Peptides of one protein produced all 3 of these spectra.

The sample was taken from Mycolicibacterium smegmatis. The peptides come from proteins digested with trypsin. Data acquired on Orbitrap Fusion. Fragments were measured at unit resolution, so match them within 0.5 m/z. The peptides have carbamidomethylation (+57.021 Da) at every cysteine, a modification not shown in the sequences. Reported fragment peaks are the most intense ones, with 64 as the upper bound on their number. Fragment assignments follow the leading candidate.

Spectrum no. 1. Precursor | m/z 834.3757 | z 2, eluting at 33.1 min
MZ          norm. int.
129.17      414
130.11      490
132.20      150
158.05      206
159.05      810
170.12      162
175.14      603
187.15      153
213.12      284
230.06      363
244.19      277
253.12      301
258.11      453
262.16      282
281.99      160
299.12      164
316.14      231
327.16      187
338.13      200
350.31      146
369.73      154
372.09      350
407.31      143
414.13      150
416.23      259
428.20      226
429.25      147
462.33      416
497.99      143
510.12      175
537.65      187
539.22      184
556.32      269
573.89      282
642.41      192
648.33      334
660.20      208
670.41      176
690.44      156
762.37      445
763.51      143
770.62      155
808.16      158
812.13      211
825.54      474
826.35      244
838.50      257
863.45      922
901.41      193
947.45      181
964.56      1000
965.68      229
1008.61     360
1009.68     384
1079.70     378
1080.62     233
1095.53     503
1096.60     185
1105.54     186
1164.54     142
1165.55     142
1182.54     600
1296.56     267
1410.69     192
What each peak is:
175.14  y1 +R
262.16  y2 +S
462.33  y4 +TV
648.33  y6 +GE
762.37  y7 +N
863.45  y8 +T
964.56  y9 +T
1095.53  y10 +M
1182.54  y11 +S
1296.56  y12 +N
1410.69  y13 +N
258.11  b2 +WA
372.09  b3 +N
158.05  y1-NH3
244.19  y2-H2O
947.45  y9-NH3
1164.54  y11-H2O
556.32  b5-NH3
230.06  a2
825.54  precursor-H2O²⁺
763.51  y7 13C
965.68  y9 13C
1096.60  y10 13C
Ranking:
  WANNSMTTNGETVSR	confident, 99%

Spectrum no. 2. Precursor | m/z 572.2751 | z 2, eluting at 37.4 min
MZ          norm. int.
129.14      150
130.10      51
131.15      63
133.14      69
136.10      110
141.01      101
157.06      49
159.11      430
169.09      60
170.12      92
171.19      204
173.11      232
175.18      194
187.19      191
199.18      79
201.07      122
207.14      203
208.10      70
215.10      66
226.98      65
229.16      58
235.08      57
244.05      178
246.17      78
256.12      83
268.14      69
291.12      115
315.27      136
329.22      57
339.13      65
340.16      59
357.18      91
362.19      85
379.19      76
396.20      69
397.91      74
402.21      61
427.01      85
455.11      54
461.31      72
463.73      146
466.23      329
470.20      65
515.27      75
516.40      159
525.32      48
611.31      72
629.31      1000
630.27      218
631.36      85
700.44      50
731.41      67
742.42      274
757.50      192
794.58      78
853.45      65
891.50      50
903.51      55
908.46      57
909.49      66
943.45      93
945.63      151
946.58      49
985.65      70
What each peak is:
175.18  y1 +R
466.23  y4 +GYA
629.31  y5 +Y
315.27  y5²⁺
742.42  y6 +L
159.11  b2 +GT
402.21  b4 +DQ
515.27  b5 +L
157.06  y1-H2O
229.16  y2-NH3
611.31  y5-H2O
853.45  y7-NH3
141.01  b2-H2O
256.12  b3-H2O
131.15  a2
136.10  imm. Y
630.27  y5 13C
Ranking:
  GTDQLYGYAR	confident, 99%

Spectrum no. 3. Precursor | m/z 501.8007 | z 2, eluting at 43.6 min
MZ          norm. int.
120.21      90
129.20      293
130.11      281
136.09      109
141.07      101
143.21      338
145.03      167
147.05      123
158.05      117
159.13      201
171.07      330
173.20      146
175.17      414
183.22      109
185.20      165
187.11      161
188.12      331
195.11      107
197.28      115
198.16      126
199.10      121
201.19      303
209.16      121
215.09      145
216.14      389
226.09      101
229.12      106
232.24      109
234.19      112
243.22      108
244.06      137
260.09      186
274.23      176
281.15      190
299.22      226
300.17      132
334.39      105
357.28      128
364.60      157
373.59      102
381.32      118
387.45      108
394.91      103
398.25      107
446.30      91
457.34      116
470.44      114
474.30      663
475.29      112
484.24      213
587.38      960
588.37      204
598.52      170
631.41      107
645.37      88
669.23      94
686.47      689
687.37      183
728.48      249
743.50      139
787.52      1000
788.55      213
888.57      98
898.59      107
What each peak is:
175.17  y1 +R
274.23  y2 +V
474.30  y4 +SI
587.38  y5 +I
686.47  y6 +V
787.52  y7 +T
888.57  y8 +T
216.14  b2 +NT
457.34  y4-NH3
198.16  b2-H2O
299.22  b3-H2O
398.25  b4-H2O
188.12  a2
475.29  y4 13C
588.37  y5 13C
687.37  y6 13C
788.55  y7 13C
Ranking:
  NTTVISIVR	confident, 99%

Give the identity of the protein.
CalR5 (MSMEI_4353, I7FQ28).

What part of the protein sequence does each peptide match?
WANNSMTTNGETVSR (35-49), NTTVISIVR (50-58), GTDQLYGYAR (136-145).

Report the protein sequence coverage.
Coverage 8% (34/453 residues).